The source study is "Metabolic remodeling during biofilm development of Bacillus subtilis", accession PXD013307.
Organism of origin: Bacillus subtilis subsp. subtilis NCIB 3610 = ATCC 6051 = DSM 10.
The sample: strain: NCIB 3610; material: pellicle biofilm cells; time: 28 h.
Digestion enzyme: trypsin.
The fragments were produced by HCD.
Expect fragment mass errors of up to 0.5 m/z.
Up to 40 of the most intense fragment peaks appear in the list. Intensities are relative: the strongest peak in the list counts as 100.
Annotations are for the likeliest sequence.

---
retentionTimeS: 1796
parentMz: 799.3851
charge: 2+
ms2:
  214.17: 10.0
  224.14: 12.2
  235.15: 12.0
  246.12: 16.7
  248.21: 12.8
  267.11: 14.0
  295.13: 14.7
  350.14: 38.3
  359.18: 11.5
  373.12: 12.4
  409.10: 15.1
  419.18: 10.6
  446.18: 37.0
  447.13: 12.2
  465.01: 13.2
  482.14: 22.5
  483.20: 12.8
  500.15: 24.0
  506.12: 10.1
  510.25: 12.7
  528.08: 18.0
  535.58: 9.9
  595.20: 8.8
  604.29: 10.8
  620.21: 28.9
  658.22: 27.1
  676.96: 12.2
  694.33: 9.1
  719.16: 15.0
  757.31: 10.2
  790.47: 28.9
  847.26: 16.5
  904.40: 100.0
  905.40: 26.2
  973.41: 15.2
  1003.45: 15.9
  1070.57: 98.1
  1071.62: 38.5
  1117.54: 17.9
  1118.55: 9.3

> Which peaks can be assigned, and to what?
246.12 y2, 359.18 y3, 373.12 b3-H2O, 446.18 y4, 447.13 y4 iso1, 500.15 a4, 528.08 b4, 604.29 y11²⁺, 620.21 b11²⁺, 658.22 y6, 676.96 b12²⁺, 694.33 b6-H2O, 757.31 y7, 790.47 precursor-H2O²⁺, 973.41 y9, 1070.57 y10, 1071.62 y10 iso1

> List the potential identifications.
EFNHPSEVPDSLAR
Est. probability: 99%